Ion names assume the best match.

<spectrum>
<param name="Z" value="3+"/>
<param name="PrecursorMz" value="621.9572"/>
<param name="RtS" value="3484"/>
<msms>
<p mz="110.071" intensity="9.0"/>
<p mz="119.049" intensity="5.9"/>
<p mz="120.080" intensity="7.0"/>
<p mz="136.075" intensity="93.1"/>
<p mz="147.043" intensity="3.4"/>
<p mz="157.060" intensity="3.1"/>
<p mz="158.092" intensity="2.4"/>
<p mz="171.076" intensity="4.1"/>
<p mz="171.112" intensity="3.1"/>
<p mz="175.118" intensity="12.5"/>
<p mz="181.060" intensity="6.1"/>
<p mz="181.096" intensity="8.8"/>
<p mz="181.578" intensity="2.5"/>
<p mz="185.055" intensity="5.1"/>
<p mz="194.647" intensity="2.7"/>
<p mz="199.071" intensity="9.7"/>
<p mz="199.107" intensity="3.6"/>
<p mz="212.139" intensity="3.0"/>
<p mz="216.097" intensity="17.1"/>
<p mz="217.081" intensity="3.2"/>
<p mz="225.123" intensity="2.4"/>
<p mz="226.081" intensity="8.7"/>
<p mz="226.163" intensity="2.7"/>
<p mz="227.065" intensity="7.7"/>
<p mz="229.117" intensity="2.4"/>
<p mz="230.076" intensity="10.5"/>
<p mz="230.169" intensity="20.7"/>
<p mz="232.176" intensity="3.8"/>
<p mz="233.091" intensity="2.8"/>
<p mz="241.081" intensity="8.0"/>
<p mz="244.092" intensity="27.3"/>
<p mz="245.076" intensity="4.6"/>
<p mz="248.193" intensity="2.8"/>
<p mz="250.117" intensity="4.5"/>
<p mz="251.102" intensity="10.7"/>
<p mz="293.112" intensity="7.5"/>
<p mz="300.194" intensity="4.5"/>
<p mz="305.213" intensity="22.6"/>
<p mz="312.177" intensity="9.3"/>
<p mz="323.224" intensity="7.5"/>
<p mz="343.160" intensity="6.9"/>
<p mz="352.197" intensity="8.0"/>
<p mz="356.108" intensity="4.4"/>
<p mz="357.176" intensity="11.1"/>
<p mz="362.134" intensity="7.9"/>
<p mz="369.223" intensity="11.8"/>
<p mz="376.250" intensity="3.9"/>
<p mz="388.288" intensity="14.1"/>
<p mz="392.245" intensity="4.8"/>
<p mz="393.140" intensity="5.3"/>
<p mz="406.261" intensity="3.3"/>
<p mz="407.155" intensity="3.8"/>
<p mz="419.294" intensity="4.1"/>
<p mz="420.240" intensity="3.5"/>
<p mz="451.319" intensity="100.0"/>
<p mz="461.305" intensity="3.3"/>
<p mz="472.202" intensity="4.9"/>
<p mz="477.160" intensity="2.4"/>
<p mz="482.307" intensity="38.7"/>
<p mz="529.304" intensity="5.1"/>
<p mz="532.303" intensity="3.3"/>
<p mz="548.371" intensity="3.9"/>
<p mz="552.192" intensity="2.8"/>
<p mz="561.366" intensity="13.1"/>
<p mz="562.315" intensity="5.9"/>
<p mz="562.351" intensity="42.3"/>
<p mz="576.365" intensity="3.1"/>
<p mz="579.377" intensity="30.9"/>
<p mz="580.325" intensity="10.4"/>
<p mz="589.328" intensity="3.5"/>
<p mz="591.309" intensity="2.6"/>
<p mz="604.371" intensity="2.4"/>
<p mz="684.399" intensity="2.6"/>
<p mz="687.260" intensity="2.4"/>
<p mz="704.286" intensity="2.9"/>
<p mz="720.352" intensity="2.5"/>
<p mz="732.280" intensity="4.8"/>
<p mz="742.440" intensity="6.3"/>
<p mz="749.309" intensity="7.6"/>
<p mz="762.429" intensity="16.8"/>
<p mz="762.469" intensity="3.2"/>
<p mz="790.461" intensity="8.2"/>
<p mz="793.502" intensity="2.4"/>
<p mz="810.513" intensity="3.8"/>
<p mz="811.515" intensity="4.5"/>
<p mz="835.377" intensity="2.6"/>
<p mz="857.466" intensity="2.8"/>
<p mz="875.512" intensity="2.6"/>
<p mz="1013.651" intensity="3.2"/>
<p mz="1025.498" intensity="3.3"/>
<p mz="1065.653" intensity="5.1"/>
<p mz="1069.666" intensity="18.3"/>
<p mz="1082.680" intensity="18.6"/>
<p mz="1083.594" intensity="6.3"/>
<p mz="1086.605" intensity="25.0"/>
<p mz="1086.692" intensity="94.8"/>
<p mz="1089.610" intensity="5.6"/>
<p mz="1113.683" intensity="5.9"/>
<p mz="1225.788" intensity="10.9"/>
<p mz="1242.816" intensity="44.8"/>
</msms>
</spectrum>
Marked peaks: y1 at 451.319 | y1(2+) at 226.163 | y2 at 579.377 | y3 at 742.440 | y4 at 857.466 | b2 at 244.092 | b3 at 357.176 | b4 at 472.202 | b6 at 749.309 | y2-H2O at 561.366 | y2-NH3 at 562.351 | b2-H2O at 226.081 | b2-NH3 at 227.065 | b6-NH3 at 732.280 | a2 at 216.097 | int(IDN) at 343.160 | int(DNY) at 393.140 | int(NYE) at 407.155 | imm(Y) at 136.075 | cleaved tag at 305.213
First choice: NEIDNYEEDYQK(+304.21) (confidence 99%)
Mass error: +0.1 ppm
Share of listed intensity explained: 39%
Bond coverage: 8 of 11
Taxon: Mus musculus
Precursor neutral mass: 1862.850 Da

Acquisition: Sample origin: Mus musculus. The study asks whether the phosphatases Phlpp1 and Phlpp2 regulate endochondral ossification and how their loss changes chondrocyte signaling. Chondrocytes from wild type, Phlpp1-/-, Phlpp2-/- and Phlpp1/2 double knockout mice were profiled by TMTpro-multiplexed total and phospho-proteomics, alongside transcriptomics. Sample conditions: material: chondrocytes; extract: total protein (unenriched); fraction: 11. Protease for the digest: trypsin. What were the spectra measured on? Orbitrap Fusion Lumos.